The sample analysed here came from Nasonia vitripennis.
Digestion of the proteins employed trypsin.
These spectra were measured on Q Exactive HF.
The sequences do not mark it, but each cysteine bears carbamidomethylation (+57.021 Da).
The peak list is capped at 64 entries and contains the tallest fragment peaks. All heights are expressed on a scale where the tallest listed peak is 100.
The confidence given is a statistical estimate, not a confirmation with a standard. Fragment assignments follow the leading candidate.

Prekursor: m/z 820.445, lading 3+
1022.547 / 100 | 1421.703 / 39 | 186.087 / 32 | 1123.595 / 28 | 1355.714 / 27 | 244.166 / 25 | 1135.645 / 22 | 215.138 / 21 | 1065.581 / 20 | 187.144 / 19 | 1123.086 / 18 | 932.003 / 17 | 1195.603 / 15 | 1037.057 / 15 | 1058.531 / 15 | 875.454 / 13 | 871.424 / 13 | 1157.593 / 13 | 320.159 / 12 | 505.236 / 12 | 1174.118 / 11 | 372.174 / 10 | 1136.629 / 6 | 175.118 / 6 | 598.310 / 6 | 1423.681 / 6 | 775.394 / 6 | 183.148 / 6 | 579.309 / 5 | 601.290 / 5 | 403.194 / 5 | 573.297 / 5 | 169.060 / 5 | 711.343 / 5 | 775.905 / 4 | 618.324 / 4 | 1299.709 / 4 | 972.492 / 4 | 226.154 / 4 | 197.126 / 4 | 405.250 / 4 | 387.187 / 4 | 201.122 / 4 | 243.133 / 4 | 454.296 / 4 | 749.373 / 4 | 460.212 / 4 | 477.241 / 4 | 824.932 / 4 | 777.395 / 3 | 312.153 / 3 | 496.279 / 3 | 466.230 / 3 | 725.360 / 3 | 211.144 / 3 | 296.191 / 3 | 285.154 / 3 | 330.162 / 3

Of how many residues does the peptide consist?
A total of 22 residues.

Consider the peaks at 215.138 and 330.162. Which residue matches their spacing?
The peaks are 115.024 apart, matching aspartate (D) with residue mass 115.027.

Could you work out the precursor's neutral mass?
The value is 2458.313 Da, the product of (m/z − 1.00728) and 3.

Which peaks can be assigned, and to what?
187.14 a2
197.13 b2-18
215.14 b2
226.15 y2-18
244.17 y2
312.15 b3-18
330.16 b3
387.19 b4
454.30 y4
466.23 b5-18
579.31 b6-18
598.31 y10(2+)
711.34 y12(2+)
725.36 y6-17
775.39 y13(2+)
824.93 y14(2+)
871.42 y7
875.45 y15(2+)
932.00 y16(2+)
1037.06 y18(2+)
1065.58 y19(2+)
1123.09 y20(2+)
1123.60 y20(2+) isotope
1135.65 b11
1195.60 y10
1421.70 y12

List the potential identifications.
{"ITDGPILTVKPEPNIEQCPLPK": "very high"}

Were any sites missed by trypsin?
No.

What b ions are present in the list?
b2, b3, b4 and b11.

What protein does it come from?
Uncharacterized protein (A0A7M7H8S1), residues 397 to 418; it is shared, with other genes numbering 4.

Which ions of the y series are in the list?
y2, y4, y7, y10, y12, y13, y14, y15, y16, y18, y19 and y20.